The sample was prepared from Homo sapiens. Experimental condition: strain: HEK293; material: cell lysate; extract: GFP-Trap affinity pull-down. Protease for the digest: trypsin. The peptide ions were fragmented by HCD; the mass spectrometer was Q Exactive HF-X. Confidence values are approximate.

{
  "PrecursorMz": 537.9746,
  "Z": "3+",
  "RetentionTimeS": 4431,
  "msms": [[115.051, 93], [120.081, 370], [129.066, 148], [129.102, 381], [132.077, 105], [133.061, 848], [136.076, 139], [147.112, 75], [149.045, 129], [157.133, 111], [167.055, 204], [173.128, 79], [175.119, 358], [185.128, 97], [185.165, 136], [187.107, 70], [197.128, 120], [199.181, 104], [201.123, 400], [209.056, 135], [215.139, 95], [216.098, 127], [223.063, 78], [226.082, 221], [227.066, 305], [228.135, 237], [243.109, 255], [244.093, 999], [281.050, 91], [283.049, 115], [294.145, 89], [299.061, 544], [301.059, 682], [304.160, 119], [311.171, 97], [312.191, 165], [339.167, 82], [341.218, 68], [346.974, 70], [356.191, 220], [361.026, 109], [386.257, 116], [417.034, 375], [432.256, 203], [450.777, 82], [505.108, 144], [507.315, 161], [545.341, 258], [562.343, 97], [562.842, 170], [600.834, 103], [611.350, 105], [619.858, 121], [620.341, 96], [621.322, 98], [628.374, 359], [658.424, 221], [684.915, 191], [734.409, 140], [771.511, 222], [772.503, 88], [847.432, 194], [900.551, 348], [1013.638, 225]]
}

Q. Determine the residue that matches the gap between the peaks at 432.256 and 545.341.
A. The spacing of 113.085 matches leucine or isoleucine (L/I), whose residue mass is 113.084.

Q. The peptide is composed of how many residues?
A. A total of 13 residues.

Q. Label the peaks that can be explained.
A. {"175.119": "y1 +R", "304.160": "y2 +E", "432.256": "y3 +K", "545.341": "y4 +L", "658.424": "y5 +L", "771.511": "y6 +L", "386.257": "y6++", "900.551": "y7 +E", "450.777": "y7++", "1013.638": "y8 +L", "507.315": "y8++", "628.374": "y10++ +NQ", "684.915": "y11++ +I", "244.093": "b2 +DQ", "562.343": "y9-H2O++", "562.842": "y9-NH3++", "619.858": "y10-NH3++", "226.082": "b2-H2O", "227.066": "b2-NH3", "339.167": "b3-H2O", "216.098": "a2", "356.191": "internal QIN"}

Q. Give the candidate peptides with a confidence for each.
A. DQINQLELLLKER, 99%

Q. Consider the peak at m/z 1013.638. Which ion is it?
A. m/z 1013.638: y8, the last 8 residues (LELLLKER), charge 1+.

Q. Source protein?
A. Golgin subfamily A member 4 (GOLGA4, Q13439), residues 756 to 768.

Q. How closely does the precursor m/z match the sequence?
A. Error in ppm: +1.7 (calculated m/z 537.9737).

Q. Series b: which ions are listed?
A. b2.